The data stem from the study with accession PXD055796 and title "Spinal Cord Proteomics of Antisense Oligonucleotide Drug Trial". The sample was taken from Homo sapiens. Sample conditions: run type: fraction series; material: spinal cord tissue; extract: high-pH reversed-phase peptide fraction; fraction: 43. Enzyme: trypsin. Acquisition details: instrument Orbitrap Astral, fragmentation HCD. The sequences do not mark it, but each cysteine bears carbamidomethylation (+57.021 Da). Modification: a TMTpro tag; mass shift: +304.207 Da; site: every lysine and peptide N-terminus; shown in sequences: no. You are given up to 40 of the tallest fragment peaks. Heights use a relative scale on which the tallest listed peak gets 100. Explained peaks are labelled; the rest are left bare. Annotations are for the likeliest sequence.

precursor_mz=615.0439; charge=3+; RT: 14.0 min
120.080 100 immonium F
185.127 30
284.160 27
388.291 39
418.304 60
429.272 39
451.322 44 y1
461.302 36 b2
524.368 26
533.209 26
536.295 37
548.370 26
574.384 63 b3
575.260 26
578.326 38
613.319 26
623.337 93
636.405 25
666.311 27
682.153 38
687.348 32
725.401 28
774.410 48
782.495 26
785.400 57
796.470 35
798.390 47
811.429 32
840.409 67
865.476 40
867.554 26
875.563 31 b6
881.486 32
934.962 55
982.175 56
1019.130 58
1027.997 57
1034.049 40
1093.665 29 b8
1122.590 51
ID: GVLTLSFALADK (90%)
PTMs: only the fixed ones
Elemental formula: C73[13C]14H145N15[15N]4O23
Calculated mass: 1842.1112 Da
Matched intensity: 18%
Bonds covered: 5 of 11
Protein's organism: Homo sapiens
Observed mass: 1842.110 Da
Residues the ladder does not order: G1-V2, T4-S6, F7-A8, L9-D11